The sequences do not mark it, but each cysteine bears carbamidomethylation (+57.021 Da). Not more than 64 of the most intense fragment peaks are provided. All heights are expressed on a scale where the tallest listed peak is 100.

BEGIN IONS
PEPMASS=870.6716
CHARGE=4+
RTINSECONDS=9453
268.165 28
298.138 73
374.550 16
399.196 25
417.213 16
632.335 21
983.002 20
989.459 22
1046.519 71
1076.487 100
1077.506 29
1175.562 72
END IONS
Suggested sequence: ITAPEAPYDDDQMKEVFQLIVSSFENLHDK - uncertain
Observed mass: 3478.657 Da
Peak identities: 399.196 (y3); 989.459 (y8); 1076.487 (y9); 1175.562 (y10); 268.165 (b3-H2O); 298.138 (internal APE)

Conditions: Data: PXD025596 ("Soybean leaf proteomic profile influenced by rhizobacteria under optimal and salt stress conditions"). Sample from Glycine max. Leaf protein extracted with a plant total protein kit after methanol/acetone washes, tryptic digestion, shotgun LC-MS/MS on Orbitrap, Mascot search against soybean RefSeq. Recorded for this sample: material: leaf; setting: growth chamber, vermiculite; time: 28 days after planting. Proteolysis was carried out with trypsin. Which instrument? Q Exactive HF.